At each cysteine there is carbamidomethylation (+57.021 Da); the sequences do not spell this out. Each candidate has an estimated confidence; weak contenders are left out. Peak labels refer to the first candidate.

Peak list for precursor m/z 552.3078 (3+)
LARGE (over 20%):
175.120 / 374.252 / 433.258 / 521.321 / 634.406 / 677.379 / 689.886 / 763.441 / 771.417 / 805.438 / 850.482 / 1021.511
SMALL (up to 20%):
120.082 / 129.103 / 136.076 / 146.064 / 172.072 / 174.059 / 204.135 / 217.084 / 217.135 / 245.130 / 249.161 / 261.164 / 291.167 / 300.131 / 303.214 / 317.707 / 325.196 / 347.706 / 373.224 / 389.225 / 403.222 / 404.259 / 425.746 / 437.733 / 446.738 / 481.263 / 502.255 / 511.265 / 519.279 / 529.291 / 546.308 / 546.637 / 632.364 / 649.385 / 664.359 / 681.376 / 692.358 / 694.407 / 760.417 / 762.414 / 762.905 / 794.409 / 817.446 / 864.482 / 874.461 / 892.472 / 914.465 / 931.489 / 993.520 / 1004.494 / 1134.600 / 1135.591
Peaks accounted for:
y1	175.120
y2	303.214
y3	374.252
y4	521.321
y4++	261.164
y5	634.406
y5++	317.707
y6	763.441
y7	850.482
y7++	425.746
y11++	689.886
y12++	771.417
b3	433.258
b3++	217.135
b5	677.379
b6	805.438
b6++	403.222
b7	892.472
b7++	446.738
b8	1021.511
b8++	511.265
b9	1134.600
y6-H2O++	373.224
y8-NH3++	481.263
y11-NH3++	681.376
y12-H2O++	762.414
y12-NH3++	762.905
b7-H2O	874.461
b7-H2O++	437.733
b8-NH3	1004.494
b8-H2O++	502.255
a2	249.161
a5	649.385
a7	864.482
a8	993.520
parent-H2O+++	546.308
parent-NH3+++	546.637
int. SE	217.084
int. PF	245.130
int. RPFQ	529.291
immonium F	120.082
immonium Y	136.076
Candidates:
1) LYRPFQSELFAKR - 99%
PTMs: none; Error: +1.5 ppm; Cleavages seen: 11 of 12; Protein: Mitogen-activated protein kinase 12 (MAPK12, P53778); Position in protein: 58-70; Residues the ladder does not order: P4-F5

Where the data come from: Species sampled: Homo sapiens. Digestion of the proteins employed trypsin. Fragmentation was carried out by HCD.